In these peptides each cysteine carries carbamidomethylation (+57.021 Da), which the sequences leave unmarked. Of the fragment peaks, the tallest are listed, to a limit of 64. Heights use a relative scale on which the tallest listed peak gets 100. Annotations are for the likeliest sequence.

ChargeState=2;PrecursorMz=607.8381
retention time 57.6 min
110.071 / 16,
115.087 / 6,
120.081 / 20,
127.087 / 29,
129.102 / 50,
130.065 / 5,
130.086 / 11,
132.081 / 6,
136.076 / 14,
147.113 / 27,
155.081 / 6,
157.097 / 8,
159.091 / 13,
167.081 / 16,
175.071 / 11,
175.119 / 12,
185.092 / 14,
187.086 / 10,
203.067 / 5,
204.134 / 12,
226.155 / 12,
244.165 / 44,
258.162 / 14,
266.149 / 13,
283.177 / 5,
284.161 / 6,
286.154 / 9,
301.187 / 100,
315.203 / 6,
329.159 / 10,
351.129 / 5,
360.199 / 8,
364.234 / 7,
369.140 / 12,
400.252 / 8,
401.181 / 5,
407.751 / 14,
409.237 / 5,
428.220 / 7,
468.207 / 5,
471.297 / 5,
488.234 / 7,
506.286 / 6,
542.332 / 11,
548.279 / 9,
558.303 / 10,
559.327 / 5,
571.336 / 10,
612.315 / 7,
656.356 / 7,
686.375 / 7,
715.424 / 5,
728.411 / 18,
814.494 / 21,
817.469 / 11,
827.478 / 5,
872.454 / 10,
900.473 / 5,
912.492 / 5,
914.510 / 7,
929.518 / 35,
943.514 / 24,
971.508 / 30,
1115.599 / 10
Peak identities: 147.11 = y1, 244.17 = y2, 315.20 = y3, 559.33 = y5, 715.42 = y6, 814.49 = y7, 407.75 = y7++, 929.52 = y8, 1115.60 = y9, 558.30 = y9++, 286.15 = b2, 401.18 = b3, 656.36 = b5, 900.47 = b7, 971.51 = b8, 129.10 = y1-H2O, 130.09 = y1-NH3, 226.16 = y2-H2O, 912.49 = y8-NH3, 258.16 = a2, 943.51 = a8, 120.08 = immonium F, 159.09 = immonium W
Candidate: VWDVRPFAPK (prob. 99%)
Share of listed intensity explained: 45%
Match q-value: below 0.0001
Organism: Homo sapiens
Precursor neutral mass: 1213.662 Da
Likely interfering peptide: DSPSVWAAVPGK (2+, m/z 607.32): 203.07 = b2, 204.13 = y2, 301.19 = y3, 542.33 = y6, 728.41 = y7, 827.48 = y8, 914.51 = y9

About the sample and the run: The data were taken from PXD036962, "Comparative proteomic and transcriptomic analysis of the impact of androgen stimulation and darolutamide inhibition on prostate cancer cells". The sample derives from Homo sapiens. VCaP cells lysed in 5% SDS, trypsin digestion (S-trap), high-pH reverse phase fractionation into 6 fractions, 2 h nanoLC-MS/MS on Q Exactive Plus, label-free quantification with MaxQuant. Recorded for this sample: strain: VCaP; material: prostate cancer cell line. Digestion of the proteins employed trypsin. Instrument: Q Exactive Plus (fragmentation by HCD).